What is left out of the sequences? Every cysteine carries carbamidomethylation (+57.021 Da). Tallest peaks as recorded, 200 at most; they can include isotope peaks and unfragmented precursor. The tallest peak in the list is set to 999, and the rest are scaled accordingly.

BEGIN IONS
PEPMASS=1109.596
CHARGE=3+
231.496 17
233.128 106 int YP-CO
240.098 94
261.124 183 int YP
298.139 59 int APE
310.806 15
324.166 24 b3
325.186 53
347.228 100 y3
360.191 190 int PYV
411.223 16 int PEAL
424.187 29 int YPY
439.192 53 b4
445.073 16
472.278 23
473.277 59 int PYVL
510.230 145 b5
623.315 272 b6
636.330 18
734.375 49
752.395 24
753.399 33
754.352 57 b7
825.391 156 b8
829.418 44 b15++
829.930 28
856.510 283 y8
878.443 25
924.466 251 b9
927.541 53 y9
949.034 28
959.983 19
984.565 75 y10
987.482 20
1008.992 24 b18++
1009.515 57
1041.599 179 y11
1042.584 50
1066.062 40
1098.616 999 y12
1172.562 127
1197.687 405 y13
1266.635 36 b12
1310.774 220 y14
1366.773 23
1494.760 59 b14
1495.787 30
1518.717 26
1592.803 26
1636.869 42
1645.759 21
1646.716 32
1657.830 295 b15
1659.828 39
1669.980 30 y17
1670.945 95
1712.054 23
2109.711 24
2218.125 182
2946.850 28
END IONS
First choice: SVHDAIMAVKDVVEYPYVLVGGGAPEALVSLK [confident, 99%]
Elemental formula: C152H244N36O45S | Calculated monoisotopic mass: 3325.7632 Da | Share of listed intensity explained: 77% | Cleavages seen: 18 of 31 | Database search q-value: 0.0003

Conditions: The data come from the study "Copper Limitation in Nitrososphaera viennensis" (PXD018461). Source species: Nitrososphaera viennensis EN76. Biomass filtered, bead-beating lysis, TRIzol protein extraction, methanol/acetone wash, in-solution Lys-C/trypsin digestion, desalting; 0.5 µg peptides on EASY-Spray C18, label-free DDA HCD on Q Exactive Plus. Conditions of this sample: strain: EN76; material: cells; treatment: copper limitation (TETA chelator); time: 13 days; extract: TRIzol protein extract. Proteins were subjected to digestion with trypsin. Measured on Q Exactive Plus. The software merged each recognised isotope cluster into one peak at charge 1.